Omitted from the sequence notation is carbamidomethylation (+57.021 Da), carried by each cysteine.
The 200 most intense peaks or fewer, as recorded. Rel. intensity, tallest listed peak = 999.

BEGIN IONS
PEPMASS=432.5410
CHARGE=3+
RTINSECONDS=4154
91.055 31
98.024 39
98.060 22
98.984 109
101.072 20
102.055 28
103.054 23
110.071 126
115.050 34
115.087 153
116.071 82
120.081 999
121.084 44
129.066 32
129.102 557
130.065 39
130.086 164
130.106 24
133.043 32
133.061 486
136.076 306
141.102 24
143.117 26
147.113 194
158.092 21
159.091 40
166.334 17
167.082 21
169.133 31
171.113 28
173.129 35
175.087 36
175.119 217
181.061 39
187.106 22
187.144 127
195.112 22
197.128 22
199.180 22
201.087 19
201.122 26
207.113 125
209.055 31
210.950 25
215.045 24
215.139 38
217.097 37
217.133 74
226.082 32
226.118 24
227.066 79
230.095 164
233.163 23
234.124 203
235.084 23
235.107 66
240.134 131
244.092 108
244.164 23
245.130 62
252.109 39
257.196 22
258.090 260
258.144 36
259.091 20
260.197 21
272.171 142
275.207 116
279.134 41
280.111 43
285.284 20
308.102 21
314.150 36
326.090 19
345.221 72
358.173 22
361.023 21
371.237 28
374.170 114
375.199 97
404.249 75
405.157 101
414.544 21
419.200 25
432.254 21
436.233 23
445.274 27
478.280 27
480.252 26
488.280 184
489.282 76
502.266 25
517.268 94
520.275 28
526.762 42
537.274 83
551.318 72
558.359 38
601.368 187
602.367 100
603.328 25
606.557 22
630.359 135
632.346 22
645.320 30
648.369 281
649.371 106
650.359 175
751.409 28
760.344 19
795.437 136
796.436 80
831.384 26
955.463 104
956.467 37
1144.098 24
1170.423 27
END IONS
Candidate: DQPCFPFEKK
Est. probability: 0.99
Matched intensity: 40%
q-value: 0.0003
Peak labels: 101.072 is imm(Q), 102.055 is imm(E), 120.081 is imm(F), 121.084 is imm(F) 13C, 129.102 is y1-H2O+, 130.086 is y1-NH3+, 130.106 is y1-H2O+ 13C, 133.043 is imm(C(cam)), 147.113 is y1+, 226.082 is b2-H2O+, 227.066 is b2-NH3+, 244.092 is b2+, 257.196 is y2-H2O+, 275.207 is y2+, 374.170 is int. PFE, 404.249 is y3+, 405.157 is int. PCF, 502.266 is int. PFEK, 526.762 is y8++, 551.318 is y4+, 630.359 is y5-H2O+, 648.369 is y5+, 649.371 is y5+ 13C, 795.437 is y6+, 796.436 is y6+ 13C, 955.463 is y7+, 956.467 is y7+ 13C

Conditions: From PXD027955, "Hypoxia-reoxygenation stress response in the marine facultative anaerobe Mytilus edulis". The sample material stems from Mytilus edulis. Sample details: material: digestive gland mitochondria; extract: phosphoprotein enrichment; treatment: normoxic control. The enzyme used for digestion was trypsin. The mass spectrometer was Q Exactive.